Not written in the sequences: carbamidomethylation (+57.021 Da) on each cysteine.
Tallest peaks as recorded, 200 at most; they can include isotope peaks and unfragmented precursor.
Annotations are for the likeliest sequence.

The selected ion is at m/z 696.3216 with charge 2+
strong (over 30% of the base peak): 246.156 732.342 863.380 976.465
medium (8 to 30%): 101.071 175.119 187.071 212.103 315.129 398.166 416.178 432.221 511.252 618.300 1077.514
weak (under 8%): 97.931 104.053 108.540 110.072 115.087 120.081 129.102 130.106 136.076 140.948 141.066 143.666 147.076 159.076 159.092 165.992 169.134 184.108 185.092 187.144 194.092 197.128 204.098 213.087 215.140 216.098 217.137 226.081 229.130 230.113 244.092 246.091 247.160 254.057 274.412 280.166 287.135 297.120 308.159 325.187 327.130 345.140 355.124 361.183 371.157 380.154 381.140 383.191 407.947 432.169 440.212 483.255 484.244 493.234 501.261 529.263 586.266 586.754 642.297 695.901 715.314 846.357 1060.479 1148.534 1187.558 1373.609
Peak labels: 175.119 [y1 +R] | 246.156 [y2 +A] | 361.183 [y3 +D] | 432.221 [y4 +A] | 618.300 [y5 +W] | 732.342 [y6 +N] | 863.380 [y7 +M] | 976.465 [y8 +I] | 1077.514 [y9 +T] | 187.071 [b2 +AD] | 315.129 [b3 +Q] | 416.178 [b4 +T] | 529.263 [b5 +I] | 229.130 [y2-17] | 715.314 [y6-17] | 846.357 [y7-17] | 1060.479 [y9-17] | 1187.558 [y10-18] | 297.120 [b3-18] | 398.166 [b4-18] | 511.252 [b5-18] | 642.297 [b6-18] | 159.076 [a2] | 287.135 [a3] | 187.144 [int TI-28] | 197.128 [int TI-18] | 212.103 [int QT-18] | 215.140 [int TI] | 216.098 [int DQ-28] | 230.113 [int QT] | 244.092 [int DQ] | 246.091 [int MN] | 327.130 [int DQT-18] | 345.140 [int DQT] | 432.169 [int MNW] | 101.071 [Imm-Q] | 104.053 [Imm-M] | 159.092 [Imm-W] | 247.160 [y2 iso1]
Likeliest peptide: ADQTIMNWADAR (0.99)
Calculated monoisotopic mass: 1390.6299 Da; Error: -0.9 ppm; Backbone bonds with an ion: 10 of 11; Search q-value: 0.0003; Neutral mass: 1390.629 Da; Residues whose order the peaks leave open: A1-D2

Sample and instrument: The sample under study is from Nematostella vectensis. Protease used: trypsin. The mass spectrometer used for acquisition was Q Exactive. The peak lists were processed by MaxQuant, which moves fragments of known charge to their 1+ m/z.